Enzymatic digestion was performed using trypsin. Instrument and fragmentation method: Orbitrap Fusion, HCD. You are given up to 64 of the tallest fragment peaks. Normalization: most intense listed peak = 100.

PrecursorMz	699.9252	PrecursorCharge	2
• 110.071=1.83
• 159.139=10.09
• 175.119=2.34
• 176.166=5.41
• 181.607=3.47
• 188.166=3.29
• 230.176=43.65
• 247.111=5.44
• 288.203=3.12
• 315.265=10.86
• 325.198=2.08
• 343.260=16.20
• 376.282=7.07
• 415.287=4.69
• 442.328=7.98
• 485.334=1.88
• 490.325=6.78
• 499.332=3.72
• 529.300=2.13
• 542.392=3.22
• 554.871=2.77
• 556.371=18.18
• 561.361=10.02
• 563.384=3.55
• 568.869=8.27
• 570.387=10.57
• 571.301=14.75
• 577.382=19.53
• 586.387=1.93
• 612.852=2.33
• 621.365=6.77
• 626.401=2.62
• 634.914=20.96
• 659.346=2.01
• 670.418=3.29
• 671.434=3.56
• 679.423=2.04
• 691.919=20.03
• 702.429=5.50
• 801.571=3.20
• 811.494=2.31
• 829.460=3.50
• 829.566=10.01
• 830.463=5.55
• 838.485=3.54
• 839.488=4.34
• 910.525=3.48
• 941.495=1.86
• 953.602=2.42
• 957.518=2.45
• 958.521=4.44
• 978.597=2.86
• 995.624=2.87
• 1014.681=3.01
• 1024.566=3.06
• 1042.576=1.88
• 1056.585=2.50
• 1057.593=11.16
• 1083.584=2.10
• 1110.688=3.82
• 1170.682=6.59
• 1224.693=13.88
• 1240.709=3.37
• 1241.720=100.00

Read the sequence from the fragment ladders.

Precursor m/z = 699.9252, charge = 2+, neutral mass = 1397.836 Da.

y series (read from the C-terminus; start 19.018, water plus a proton):
y1 376.282: +357.264 = K(+229.16)
y2 490.325: +114.043 = N
y3 561.361: +71.036 = A
y5 829.460: +268.099 = possibly H + M (order not shown)
y6 957.518: +128.058 = Q
y7 1056.585: +99.067 = V
From the last y ion to the whole peptide (MH+): 342.26 = L/I with the terminal +229.16

b series (read from the N-terminus; start 1.007, a proton):
b1 343.260: +342.253 = L/I with the terminal +229.16
b2 442.328: +99.068 = V
b3 570.387: +128.059 = Q
b5 838.485: +268.098 = possibly H + M (order not shown)
Difference between MH+ less water and the last b ion: 542.35 = an unread stretch

Reading, N- to C-terminus: [TMT6plex]-LVQ[268.098 Da]ANK[TMT6plex] (unresolved stretches are given as masses). L = Leu or Ile.

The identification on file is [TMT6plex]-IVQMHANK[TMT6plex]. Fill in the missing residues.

- MH: calculated 268.099, observed 268.098
The whole peptide comes to 1397.822 Da, against 1397.836 measured.

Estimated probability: 0.98
Fragment annotation: 110.071 imm H; 315.265 a1+; 343.260 b1+; 376.282 y1+; 442.328 b2+; 490.325 y2+; 542.392 a3+; 561.361 y3+; 570.387 b3+; 829.460 y5+; 838.485 b5+; 957.518 y6+; 1056.585 y7+